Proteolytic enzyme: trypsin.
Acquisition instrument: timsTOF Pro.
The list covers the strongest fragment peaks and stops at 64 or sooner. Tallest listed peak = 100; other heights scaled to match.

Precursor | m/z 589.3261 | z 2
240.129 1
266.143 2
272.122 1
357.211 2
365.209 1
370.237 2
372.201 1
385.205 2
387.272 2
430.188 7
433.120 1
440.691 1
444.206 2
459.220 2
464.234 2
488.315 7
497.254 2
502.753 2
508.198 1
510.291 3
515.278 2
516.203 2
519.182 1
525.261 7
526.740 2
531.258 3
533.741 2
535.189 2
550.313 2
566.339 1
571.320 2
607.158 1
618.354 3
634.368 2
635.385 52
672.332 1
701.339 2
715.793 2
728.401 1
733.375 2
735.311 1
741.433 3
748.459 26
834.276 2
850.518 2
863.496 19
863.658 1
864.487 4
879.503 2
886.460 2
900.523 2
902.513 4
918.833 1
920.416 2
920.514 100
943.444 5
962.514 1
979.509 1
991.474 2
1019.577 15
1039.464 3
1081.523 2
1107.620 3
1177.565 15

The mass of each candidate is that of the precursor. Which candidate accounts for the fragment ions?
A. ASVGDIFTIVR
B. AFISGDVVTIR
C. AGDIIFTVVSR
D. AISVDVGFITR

A fits best. The counts of b and y ions that match are 9 for A, 1 for B, 0 for C and 1 for D.

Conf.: 0.99
Fragment assignments:
* 240.129 = b3-H2O
* 272.122 = int VGD
* 370.237 = y3-NH3
* 385.205 = int VGDI
* 387.272 = y3
* 430.188 = b5
* 488.315 = y4
* 510.291 = y9^2+
* 525.261 = b6-H2O
* 618.354 = y5-NH3
* 635.385 = y5
* 672.332 = b7-H2O
* 748.459 = y6
* 863.496 = y7
* 886.460 = b9-H2O
* 902.513 = y8-H2O
* 920.514 = y8
* 1019.577 = y9